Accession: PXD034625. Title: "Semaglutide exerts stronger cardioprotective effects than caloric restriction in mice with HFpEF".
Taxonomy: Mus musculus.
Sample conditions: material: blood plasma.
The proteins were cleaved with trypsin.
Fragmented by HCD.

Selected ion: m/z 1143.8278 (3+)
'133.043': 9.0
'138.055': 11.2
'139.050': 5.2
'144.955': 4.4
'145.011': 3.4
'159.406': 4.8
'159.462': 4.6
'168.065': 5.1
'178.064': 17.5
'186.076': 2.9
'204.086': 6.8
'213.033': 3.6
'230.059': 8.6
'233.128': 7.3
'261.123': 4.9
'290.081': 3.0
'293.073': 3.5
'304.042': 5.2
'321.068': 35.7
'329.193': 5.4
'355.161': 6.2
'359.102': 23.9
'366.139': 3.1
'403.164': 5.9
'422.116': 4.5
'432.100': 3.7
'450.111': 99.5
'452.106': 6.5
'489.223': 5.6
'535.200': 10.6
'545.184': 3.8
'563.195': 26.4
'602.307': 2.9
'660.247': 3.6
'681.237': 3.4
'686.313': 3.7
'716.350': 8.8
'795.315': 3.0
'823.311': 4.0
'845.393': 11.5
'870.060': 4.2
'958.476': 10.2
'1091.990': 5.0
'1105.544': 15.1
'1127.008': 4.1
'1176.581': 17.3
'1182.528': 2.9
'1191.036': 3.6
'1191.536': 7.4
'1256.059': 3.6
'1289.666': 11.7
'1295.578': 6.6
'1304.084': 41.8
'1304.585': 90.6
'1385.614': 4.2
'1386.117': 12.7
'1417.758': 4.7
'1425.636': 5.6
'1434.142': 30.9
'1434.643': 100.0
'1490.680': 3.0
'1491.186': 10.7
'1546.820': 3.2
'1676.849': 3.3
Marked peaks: a1 133.043, PY-CO internal 233.128, PY internal 261.123, C(+57.02)E internal 290.081, a2 293.073, b2 321.068, y3 329.193, PEQ internal 355.161, C(+57.02)EL internal 403.164, a3 422.116, b3-H2O 432.100, b3 450.111, y4 489.223, a4 535.200, b4-H2O 545.184, b4 563.195, y5 602.307, b5 660.247, PYPEQA internal 686.313, y6 716.350, a6 795.315, b6 823.311, y7 845.393, y8 958.476, y9 1105.544, y19(2+) 1127.008, y10 1176.581, y20-NH3(2+) 1182.528, y20(2+) 1191.036, y20(2+)+i 1191.536, y11 1289.666, y22-NH3(2+) 1295.578, y22(2+) 1304.084, y22(2+)+i 1304.585, y23(2+) 1385.614, y23(2+)+i 1386.117, y12 1417.758, y24-NH3(2+) 1425.636, y24(2+) 1434.142, y24(2+)+i 1434.643, y25(2+) 1490.680
Assignment: C(+57.02)C(+57.02)ELPYPEQAC(+57.02)C(+57.02)GEEEKLAFIENLC(+57.02)GPR - confident, 99%
Mods: carbamidomethylation on C1, carbamidomethylation on C2, carbamidomethylation on C11, carbamidomethylation on C12 and carbamidomethylation on C25 | Calculated monoisotopic mass: 3428.4604 Da | Mass error: +0.3 ppm | Share of listed intensity explained: 81% | Bond coverage: 17 of 27 | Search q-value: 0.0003